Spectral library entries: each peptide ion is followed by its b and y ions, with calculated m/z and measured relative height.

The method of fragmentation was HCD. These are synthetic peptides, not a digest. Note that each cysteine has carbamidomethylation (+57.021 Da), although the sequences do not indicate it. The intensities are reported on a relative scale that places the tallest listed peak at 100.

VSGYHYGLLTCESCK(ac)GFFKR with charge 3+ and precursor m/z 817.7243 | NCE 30
(175.119 50%) [y_1]|(187.108 7%) [b_2]|(303.214 18%) [y_2]|(412.742 15%) [y_6^2]
(450.282 23%) [y_3]|(492.758 13%) [y_7^2]|(536.274 43%) [y_8^2]|(544.251 32%) [b_5]
(546.280 4%) [b_10^2]|(597.351 15%) [y_4]|(600.795 7%) [y_9^2]|(654.372 100%) [y_5]
(680.810 33%) [y_10^2]|(707.315 26%) [b_6]|(731.334 37%) [y_11^2]|(764.336 17%) [b_7]
(787.876 25%) [y_12^2]|(824.478 43%) [y_6]|(844.418 5%) [y_13^2]|(872.929 63%) [y_14^2]
(877.420 50%) [b_8]|(954.461 64%) [y_15^2]|(984.508 45%) [y_7]|(990.504 49%) [b_9]
(1022.990 46%) [y_16^2]|(1071.540 80%) [y_8]|(1091.552 20%) [b_10]|(1133.033 22%) [y_18^2]
(1176.549 18%) [y_19^2]|(1200.583 34%) [y_9]|(1251.583 6%) [b_11]|(1360.614 30%) [y_10]
(1380.625 7%) [b_12]|(1461.661 29%) [y_11]

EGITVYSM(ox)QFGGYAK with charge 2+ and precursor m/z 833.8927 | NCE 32
(147.113 15%) [y_1]|(187.071 52%) [b_2]|(218.150 25%) [y_2]|(300.155 24%) [b_3]
(381.213 16%) [y_3]|(401.203 27%) [b_4]|(438.235 26%) [y_4]|(459.213 2%) [y_8^2]
(495.256 60%) [y_5]|(500.271 5%) [b_5]|(502.729 5%) [y_9^2]|(584.261 9%) [y_10^2]
(642.325 50%) [y_6]|(770.383 22%) [y_7]|(897.402 2%) [b_8]|(917.419 16%) [y_8]
(1004.451 60%) [y_9]|(1167.514 100%) [y_10]|(1266.582 22%) [y_11]|(1286.572 1%) [b_12]
(1367.630 18%) [y_12]

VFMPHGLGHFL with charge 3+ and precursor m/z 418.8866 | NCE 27
(132.102 2%) [y_1]|(247.144 13%) [b_2]|(279.170 22%) [y_2]|(390.711 70%) [y_7^2]
(416.229 5%) [y_3]|(439.238 100%) [y_8^2]|(473.251 5%) [y_4]|(488.745 3%) [b_9^2]
(504.758 28%) [y_9^2]|(578.292 34%) [y_10^2]|(586.335 3%) [y_5]|(643.356 26%) [y_6]
(780.415 13%) [y_7]|(877.468 34%) [y_8]

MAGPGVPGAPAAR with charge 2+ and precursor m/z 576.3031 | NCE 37
(175.119 4%) [y_1]|(203.085 2%) [b_2]|(260.106 2%) [b_3]|(320.182 5%) [y_7^2]
(414.181 2%) [b_5]|(414.246 4%) [y_4]|(513.249 1%) [b_6]|(542.305 4%) [y_6]
(639.357 100%) [y_7]|(738.426 3%) [y_8]|(795.447 3%) [y_9]|(892.500 3%) [y_10]
(949.521 4%) [y_11]|(1020.559 1%) [y_12]

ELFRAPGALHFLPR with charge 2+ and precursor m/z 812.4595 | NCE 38
(175.119 32%) [y_1]|(243.134 30%) [b_2]|(272.172 57%) [y_2]|(385.256 16%) [y_3]
(421.730 3%) [b_8^2]|(504.293 14%) [y_9^2]|(532.324 14%) [y_4]|(546.303 41%) [b_4]
(546.801 54%) [b_10^2]|(617.341 8%) [b_5]|(617.862 8%) [y_11^2]|(620.335 16%) [b_11^2]
(669.383 19%) [y_5]|(676.877 5%) [b_12^2]|(691.396 8%) [y_12^2]|(747.938 24%) [y_13^2]
(782.467 8%) [y_6]|(842.452 22%) [b_8]|(853.504 5%) [y_7]|(910.526 14%) [y_8]
(955.536 97%) [b_9]|(1007.578 100%) [y_9]|(1078.616 46%) [y_10]|(1092.595 11%) [b_10]
(1239.663 8%) [b_11]|(1352.747 11%) [b_12]

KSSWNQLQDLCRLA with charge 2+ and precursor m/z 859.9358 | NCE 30
(203.139 5%) [y_2]|(216.134 20%) [b_2]|(303.166 13%) [b_3]|(359.240 24%) [y_3]
(489.246 12%) [b_4]|(519.271 36%) [y_4]|(544.262 2%) [b_9^2]|(603.289 14%) [b_5]
(615.817 3%) [y_10^2]|(632.355 100%) [y_5]|(708.856 3%) [y_11^2]|(731.347 15%) [b_6]
(747.382 59%) [y_6]|(752.372 3%) [y_12^2]|(758.870 43%) [b_12^2]|(795.888 9%) [y_13^2]
(815.412 32%) [b_13^2]|(844.431 20%) [b_7]|(875.440 87%) [y_7]|(972.490 12%) [b_8]
(988.524 72%) [y_8]|(1087.517 28%) [b_9]|(1116.583 39%) [y_9]|(1200.601 7%) [b_10]
(1230.626 53%) [y_10]|(1416.705 11%) [y_11]|(1503.737 6%) [y_12]|(1590.769 4%) [y_13]